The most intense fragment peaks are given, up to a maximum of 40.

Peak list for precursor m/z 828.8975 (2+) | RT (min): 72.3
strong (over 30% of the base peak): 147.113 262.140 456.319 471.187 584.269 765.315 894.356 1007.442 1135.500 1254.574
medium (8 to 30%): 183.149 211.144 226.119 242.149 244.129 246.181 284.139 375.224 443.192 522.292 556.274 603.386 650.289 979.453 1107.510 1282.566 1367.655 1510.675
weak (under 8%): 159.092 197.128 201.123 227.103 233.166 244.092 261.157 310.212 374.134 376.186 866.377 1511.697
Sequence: (+42.01)-SRSYNDELQFLDK
How sure: almost certain
Mods: acetylation on the N-terminus | Formula: C72H109N19O26 | Precursor mass error: +0.8 ppm | Share of listed intensity explained: 61% | Backbone bonds with an ion: 8 of 12 | From protein: RNA-splicing ligase RtcB homolog (RTCB, A0A9L0TGP9) | Position in protein: 2-14
Peak annotations:
* 147.113 = y1 +K
* 262.140 = y2 +D
* 375.224 = y3 +L
* 522.292 = y4 +F
* 650.289 = b5
* 765.315 = b6 +D
* 894.356 = b7 +E
* 1007.442 = b8 +L
* 1135.500 = b9 +Q
* 1282.566 = b10 +F
* 1510.675 = b12 +LD
* 244.129 = y2-H2O
* 979.453 = a8
* 1107.510 = a9
* 1254.574 = a10
* 233.166 = FL-CO internal
* 242.149 = LQ internal
* 261.157 = FL internal
* 376.186 = FLD internal

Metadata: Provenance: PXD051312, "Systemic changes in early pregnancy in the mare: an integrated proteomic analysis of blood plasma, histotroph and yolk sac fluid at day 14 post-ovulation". Origin (species): Equus caballus. Proteins were proteolysed with trypsin. The peptide ions were fragmented by HCD.